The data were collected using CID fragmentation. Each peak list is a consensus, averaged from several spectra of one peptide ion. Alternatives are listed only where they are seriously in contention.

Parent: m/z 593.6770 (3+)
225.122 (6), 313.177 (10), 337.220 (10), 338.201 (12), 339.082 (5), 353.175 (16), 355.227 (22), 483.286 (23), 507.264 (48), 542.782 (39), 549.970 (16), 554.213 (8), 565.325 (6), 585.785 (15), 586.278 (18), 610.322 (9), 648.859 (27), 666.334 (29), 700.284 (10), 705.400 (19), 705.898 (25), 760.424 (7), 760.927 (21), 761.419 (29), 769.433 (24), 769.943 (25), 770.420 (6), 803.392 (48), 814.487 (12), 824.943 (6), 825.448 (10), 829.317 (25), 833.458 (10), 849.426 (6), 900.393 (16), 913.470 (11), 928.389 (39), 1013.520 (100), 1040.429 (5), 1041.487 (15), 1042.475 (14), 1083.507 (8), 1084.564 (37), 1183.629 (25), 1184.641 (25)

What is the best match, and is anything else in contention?
IQQLIVAPLHYVQEK - 0.99

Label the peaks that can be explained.
b_2-NH3 at 225.122, b_3-NH3 at 353.175, internal QLI at 355.227, b_4 at 483.286, y_8 2+ at 507.264, y_9 2+ at 542.782, internal PLHYV at 610.322, y_11 2+ at 648.859, y_5 at 666.334, y_12 2+ at 705.400, y_12 2+ M+1 at 705.898, y_13-H2O 2+ at 760.424, y_13 2+ at 769.433, y_13 2+ M+1 at 769.943, y_6 at 803.392, y_14-NH3 2+ at 824.943, y_14-NH3 2+ M+1 at 825.448, y_14 2+ at 833.458, y_8 at 1013.520, y_9 at 1084.564, y_10 at 1183.629, y_10 M+1 at 1184.641

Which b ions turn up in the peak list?
b4.

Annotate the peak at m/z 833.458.
At m/z 833.458 the ion is y_14 2+, which denotes the last 14 residues (QQLIVAPLHYVQEK), charge 2+.

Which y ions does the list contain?
y5, y6, y8, y9, y10, y11, y12, y13 and y14.

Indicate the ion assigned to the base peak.
That's y_8 at m/z 1013.520, in other words the last 8 residues (PLHYVQEK), charge 1+.